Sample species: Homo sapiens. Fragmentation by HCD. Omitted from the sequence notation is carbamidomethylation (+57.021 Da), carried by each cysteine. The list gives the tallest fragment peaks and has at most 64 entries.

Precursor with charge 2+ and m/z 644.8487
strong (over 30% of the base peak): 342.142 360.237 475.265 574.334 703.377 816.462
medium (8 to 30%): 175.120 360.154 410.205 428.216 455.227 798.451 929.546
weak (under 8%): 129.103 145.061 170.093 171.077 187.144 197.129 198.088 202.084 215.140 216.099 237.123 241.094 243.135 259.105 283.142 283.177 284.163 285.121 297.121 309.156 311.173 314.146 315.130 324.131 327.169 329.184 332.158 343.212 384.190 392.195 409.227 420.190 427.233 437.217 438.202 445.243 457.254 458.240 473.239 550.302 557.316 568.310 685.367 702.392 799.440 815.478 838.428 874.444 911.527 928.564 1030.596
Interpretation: GSNTIIEVN(deam)GKR
Certainty: 99%
Alternative assignments: none
PTMs: deamidation on N9
Formula: C53H93N17O20
Intensity explained: 79%
Cleavages seen: 9 of 11
Source protein: Septin-7 (SEPTIN7, Q16181)
Protein positions: 250-261
Species: Homo sapiens
Order not shown by the fragments: G1-S2, G10-K11
Peak assignments: y7 (816.462); y3 (360.237); y6 (703.377); y4 (475.265); b4-H2O (342.142); y5 (574.334); y1 (175.120); y8 (929.546); b4 (360.154); b5-H2O (455.227); y7-H2O (798.451); y9 (1030.596); internal NT (216.099); internal NT-H2O (198.088); y4-NH3 (458.240); y6-H2O (685.367); a5 (445.243); internal TI-CO (187.144); internal NTI-H2O (311.173); b6-H2O (568.310); y7-NH3 (799.440); b3-H2O (241.094); internal TI (215.140); b5 (473.239); b3 (259.105); internal IE (243.135); y4-H2O (457.254); a4 (332.158); internal SN (202.084); b2 (145.061); y3-NH3 (343.212); internal TI-H2O (197.129); y8-H2O (911.527); internal NTI (329.184)